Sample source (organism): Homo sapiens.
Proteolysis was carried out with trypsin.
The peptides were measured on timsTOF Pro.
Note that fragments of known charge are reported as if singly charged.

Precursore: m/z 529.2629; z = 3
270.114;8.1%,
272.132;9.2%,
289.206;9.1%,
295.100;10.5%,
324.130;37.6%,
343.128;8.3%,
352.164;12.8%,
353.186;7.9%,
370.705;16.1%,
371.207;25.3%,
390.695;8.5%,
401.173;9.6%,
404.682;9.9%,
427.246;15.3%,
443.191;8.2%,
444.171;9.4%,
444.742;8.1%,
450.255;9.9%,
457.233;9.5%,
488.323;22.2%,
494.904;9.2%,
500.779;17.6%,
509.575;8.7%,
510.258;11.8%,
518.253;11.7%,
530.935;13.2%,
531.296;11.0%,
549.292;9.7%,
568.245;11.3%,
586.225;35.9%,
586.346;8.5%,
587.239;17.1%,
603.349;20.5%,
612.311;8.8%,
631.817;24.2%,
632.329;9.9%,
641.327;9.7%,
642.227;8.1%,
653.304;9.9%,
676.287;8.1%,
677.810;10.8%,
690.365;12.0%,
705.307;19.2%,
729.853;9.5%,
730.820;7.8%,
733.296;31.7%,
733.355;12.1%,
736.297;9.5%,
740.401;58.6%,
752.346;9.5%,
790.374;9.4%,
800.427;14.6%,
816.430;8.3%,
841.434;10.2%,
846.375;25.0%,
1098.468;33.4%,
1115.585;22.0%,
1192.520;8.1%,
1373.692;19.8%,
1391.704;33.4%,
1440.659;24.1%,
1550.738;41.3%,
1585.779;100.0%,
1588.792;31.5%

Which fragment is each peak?
324.130 is b3, 352.164 is int(HDV), 370.705 is y6^2+, 427.246 is y7^2+, 488.323 is y4, 500.779 is y8^2+, 510.258 is y12^3+, 549.292 is y9-H2O^2+, 586.225 is b5, 603.349 is y5, 733.296 is b6, 740.401 is y6, 846.375 is b7, 1098.468 is b9, 1115.585 is y9, 1373.692 is y11-H2O, 1391.704 is y11, 1585.779 is precursor

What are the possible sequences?
GHEFDFIHDVNKK (confident, 99%)